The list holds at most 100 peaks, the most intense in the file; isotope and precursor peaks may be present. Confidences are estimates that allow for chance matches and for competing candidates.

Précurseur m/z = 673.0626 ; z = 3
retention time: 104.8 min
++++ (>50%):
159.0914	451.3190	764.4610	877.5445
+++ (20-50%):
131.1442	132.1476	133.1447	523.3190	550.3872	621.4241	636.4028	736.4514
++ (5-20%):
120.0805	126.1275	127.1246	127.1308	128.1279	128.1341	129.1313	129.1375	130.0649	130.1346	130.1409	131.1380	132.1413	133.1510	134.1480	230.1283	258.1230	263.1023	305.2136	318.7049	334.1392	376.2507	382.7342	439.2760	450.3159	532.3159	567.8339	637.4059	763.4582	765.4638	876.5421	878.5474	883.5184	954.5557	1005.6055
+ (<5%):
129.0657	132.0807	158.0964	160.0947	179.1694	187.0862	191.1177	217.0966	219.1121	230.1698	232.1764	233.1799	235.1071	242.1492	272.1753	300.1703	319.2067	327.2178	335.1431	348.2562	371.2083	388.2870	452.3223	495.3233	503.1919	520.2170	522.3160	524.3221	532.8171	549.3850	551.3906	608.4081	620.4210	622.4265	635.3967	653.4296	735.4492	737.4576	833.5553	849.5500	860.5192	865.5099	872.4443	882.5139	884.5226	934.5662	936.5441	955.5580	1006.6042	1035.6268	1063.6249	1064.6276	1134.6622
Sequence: [TMTpro]-AFIQLWAFDAVK[TMTpro]
Conf.: very strong
Modifications: a TMTpro tag on the N-terminus and a TMTpro tag on K12; Theoretical neutral mass: 2016.1694 Da; Precursor mass error: -1.7 ppm; Share of listed intensity explained: 85%; Backbone bonds with an ion: 11 of 11; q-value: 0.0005; Protein match: Protein AMBP (AMBP, P02760); Species: Homo sapiens; Measured neutral mass: 2016.166 Da; Residues whose order the peaks leave open: none
Assigned peaks: 120.0805 (imm(F)); 126.1275 (reporter ion); 127.1246 (reporter ion); 127.1308 (reporter ion); 128.1279 (reporter ion); 128.1341 (reporter ion); 129.1313 (reporter ion); 129.1375 (reporter ion); 130.1346 (reporter ion); 130.1409 (reporter ion); 131.1380 (reporter ion); 131.1442 (reporter ion); 132.1413 (reporter ion); 132.1476 (reporter ion); 133.1447 (reporter ion); 133.1510 (reporter ion); 134.1480 (reporter ion); 159.0914 (imm(W)); 160.0947 (imm(W) isotope); 191.1177 (internal AF-CO); 219.1121 (internal AF); 230.1283 (internal WA-CO); 235.1071 (internal FD-CO); 242.1492 (internal IQ); 258.1230 (internal WA); 263.1023 (internal FD); 272.1753 (internal LW-CO); 300.1703 (internal LW); 305.2136 (intact tag); 334.1392 (internal AFD); 335.1431 (internal AFD isotope); 348.2562 (a1); 371.2083 (internal LWA); 376.2507 (b1); 451.3190 (y1); 452.3223 (y1 isotope); 495.3233 (a2); 520.2170 (internal WAFD); 523.3190 (b2); 524.3221 (b2 isotope); 550.3872 (y2); 551.3906 (y2 isotope); 608.4081 (a3); 621.4241 (y3); 622.4265 (y3 isotope); 636.4028 (b3); 637.4059 (b3 isotope); 736.4514 (y4); 737.4576 (y4 isotope); 764.4610 (b4); 765.4638 (b4 isotope); 849.5500 (a5); 860.5192 (b5-NH3); 865.5099 (y5-H2O); 877.5445 (b5); 878.5474 (b5 isotope); 883.5184 (y5); 884.5226 (y5 isotope); 936.5441 (y6-H2O); 954.5557 (y6); 955.5580 (y6 isotope); 1035.6268 (a6); 1063.6249 (b6); 1064.6276 (b6 isotope); 1134.6622 (b7)

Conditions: The sample derives from Homo sapiens. The enzyme used for digestion was trypsin. Data were collected with HCD fragmentation on Orbitrap Exploris 480.